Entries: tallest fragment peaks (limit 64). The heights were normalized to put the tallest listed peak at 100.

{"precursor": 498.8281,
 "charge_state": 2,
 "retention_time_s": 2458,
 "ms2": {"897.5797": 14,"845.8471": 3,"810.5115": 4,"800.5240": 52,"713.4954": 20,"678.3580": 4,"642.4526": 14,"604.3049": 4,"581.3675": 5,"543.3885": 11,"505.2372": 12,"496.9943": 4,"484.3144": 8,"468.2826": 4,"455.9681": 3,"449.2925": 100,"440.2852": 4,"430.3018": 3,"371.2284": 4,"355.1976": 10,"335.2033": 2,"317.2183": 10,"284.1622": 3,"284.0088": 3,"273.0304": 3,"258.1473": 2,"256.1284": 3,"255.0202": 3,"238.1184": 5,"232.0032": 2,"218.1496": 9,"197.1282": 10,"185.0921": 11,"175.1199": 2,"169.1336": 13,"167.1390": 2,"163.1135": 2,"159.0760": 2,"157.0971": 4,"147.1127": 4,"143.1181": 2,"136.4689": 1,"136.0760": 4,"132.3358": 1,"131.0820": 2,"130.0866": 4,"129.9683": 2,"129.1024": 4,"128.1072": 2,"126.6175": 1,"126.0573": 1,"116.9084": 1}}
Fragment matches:
m/z 147.11: y1 +K
m/z 218.15: y2 +A
m/z 317.22: y3 +V
m/z 430.30: y4 +I
m/z 543.39: y5 +L
m/z 642.45: y6 +V
m/z 713.50: y7 +A
m/z 800.52: y8 +S
m/z 897.58: y9 +P
m/z 449.29: y9++
m/z 197.13: b2 +VP
m/z 284.16: b3 +S
m/z 355.20: b4 +A
m/z 129.10: y1-H2O
m/z 130.09: y1-NH3
m/z 440.29: y9-H2O++
m/z 169.13: a2
m/z 131.08: int SA-CO
m/z 157.10: int PS-CO
m/z 159.08: int SA
m/z 185.09: int PS
m/z 238.12: int PSA-H2O
m/z 256.13: int PSA
m/z 258.15: int SAV
m/z 371.23: int SAVL
m/z 468.28: int PSAVL
m/z 581.37: int PSAVLI
Proposed sequence: VPSAVLIVAK, 0.99
PTMs: none
Precursor error: +3.7 ppm
Cleavages seen: 9 of 9
Protein match: UBX domain-containing protein 1 (UBXN1, Q04323)
Residues: 284-293
Protein's organism: Homo sapiens

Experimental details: The sample analysed here came from Homo sapiens. The technique used to fragment the peptides was HCD.